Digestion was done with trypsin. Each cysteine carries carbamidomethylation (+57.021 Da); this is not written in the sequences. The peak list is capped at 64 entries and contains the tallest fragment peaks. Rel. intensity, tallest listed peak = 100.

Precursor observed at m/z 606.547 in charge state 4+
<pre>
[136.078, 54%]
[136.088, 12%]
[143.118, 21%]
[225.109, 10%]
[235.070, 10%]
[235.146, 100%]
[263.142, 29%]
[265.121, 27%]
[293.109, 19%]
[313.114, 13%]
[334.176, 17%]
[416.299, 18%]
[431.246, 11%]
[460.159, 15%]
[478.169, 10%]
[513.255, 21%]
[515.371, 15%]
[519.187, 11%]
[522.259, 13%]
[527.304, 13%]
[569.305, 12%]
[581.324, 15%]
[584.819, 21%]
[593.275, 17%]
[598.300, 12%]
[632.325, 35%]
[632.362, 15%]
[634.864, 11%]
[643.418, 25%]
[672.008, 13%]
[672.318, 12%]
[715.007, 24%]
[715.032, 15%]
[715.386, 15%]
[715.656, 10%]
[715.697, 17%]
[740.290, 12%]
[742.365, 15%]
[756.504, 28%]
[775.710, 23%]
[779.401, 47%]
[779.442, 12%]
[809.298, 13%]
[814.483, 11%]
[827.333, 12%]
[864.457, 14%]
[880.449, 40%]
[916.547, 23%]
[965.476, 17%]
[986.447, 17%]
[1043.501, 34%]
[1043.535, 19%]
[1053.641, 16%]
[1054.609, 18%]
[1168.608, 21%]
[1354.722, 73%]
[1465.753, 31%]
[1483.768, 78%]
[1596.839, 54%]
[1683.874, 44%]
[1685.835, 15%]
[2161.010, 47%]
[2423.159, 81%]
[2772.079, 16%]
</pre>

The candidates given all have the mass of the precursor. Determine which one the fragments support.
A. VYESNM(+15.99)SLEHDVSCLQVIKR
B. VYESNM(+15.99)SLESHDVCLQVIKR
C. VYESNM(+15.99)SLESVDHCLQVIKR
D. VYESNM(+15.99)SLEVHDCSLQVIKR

C

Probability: 0.99
Fragment matches:
  136.08 Y immonium
  235.15 a(2)
  263.14 b(2)
  416.30 y(3)
  515.37 y(4)
  527.30 y(8)++
  584.82 y(9)++
  643.42 y(5)
  740.29 b(6)
  756.50 y(6)
  809.30 b(7)-H2O
  827.33 b(7)
  916.55 y(7)
  1168.61 y(9)
  1354.72 y(11)
  1465.75 y(12)-H2O
  1483.77 y(12)
  1596.84 y(13)
  1683.87 y(14)
  2161.01 y(18)
  2423.16 precursor